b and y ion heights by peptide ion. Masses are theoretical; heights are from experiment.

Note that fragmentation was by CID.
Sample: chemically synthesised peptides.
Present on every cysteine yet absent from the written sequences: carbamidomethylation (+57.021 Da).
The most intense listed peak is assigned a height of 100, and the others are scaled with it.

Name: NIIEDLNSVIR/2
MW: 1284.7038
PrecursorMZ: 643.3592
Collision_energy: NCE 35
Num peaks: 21
228.134 18 b2
288.203 18 y2
341.218 22 b3
387.271 12 y3
408.732 2 y7++
470.261 9 b4
473.254 1 y8++
474.303 14 y4
529.796 27 y9++
585.288 8 b5
586.338 8 y10++
588.346 21 y5
698.372 14 b6
701.430 7 y6
812.415 7 b7
816.457 24 y7
899.447 8 b8
945.500 70 y8
998.515 14 b9
1058.584 100 y9
1111.599 6 b10

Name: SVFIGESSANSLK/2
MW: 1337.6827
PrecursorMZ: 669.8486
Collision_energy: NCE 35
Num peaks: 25
260.197 2 y2
310.174 2 y6++
334.176 27 b3
347.229 5 y3
446.722 4 y9++
447.260 16 b4
461.272 11 y4
503.264 4 y10++
504.282 6 b5
532.309 10 y5
576.798 100 y11++
619.341 23 y6
626.333 7 y12++
633.324 18 b6
706.373 23 y7
720.356 8 b7
807.388 5 b8
835.416 21 y8
878.425 7 b9
892.437 92 y9
992.468 6 b10
1005.521 30 y10
1079.500 3 b11
1152.589 13 y11
1192.584 8 b12

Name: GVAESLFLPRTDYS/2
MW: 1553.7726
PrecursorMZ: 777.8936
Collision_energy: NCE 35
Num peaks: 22
269.113 1 y2
357.177 10 b4
426.217 1 y7++
444.209 2 b5
557.293 8 b6
641.289 4 y5
643.841 5 b12++
664.330 1 y11++
699.849 1 y12++
704.361 12 b7
725.372 33 b13++
738.342 100 y6
749.383 12 y13++
817.445 27 b8
851.426 31 y7
914.498 1 b9
998.494 36 y8
1070.599 2 b10
1111.578 5 y9
1198.610 7 y10
1286.674 3 b12
1327.653 1 y11

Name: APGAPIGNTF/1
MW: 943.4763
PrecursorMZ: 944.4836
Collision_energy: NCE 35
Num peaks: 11
394.208 1 b5
438.198 2 y4
507.293 13 b6
551.282 1 y5
564.314 5 b7
648.335 100 y6
678.357 7 b8
719.372 8 y7
776.394 7 y8
779.405 7 b9
873.446 13 y9

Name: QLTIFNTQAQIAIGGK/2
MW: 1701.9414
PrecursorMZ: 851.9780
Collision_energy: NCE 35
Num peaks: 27
261.156 25 y3
343.198 7 b3
374.240 18 y4
445.277 36 y5
456.282 7 b4
558.361 25 y6
603.350 7 b5
624.341 11 y12++
686.420 25 y7
717.393 7 b6
731.407 18 y14++
757.457 46 y8
787.949 7 y15++
818.441 4 b7
885.515 32 y9
946.499 7 b8
986.563 54 y10
1017.536 4 b9
1100.606 86 y11
1145.595 7 b10
1247.674 100 y12
1258.679 14 b11
1329.716 11 b12
1360.758 25 y13
1442.800 32 b13
1461.806 25 y14
1556.843 4 b15